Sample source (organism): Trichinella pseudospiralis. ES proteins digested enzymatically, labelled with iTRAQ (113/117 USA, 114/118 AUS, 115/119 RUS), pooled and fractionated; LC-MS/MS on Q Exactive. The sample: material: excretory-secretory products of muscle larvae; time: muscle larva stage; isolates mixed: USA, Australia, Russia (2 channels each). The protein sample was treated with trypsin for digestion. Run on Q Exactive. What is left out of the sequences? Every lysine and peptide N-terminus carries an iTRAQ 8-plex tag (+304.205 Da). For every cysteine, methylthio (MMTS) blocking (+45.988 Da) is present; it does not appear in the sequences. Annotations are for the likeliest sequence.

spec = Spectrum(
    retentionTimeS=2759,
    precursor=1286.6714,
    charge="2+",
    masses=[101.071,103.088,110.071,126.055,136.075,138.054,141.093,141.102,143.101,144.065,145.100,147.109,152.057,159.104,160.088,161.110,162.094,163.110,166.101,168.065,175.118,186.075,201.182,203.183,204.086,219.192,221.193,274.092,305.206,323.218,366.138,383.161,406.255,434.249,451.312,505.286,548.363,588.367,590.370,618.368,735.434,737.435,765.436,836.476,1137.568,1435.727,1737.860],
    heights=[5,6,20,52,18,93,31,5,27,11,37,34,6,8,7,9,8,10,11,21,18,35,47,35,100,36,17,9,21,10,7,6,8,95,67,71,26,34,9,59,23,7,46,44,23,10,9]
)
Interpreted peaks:
ion	m/z
imm(Q)	101.071
imm(H)	110.071
cleaved tag	305.206
a1	406.255
b1	434.249
y1	451.312
b2	505.286
y2	588.367
a3	590.370
b3	618.368
y3	735.434
a4	737.435
b4	765.436
b5	836.476
b7	1137.568
y10	1435.727
Candidates: {"EALFAWDSQQNSGVFHK": "99%"}
Monoisotopic mass: 2571.3331 Da
Precursor error: -1.9 ppm
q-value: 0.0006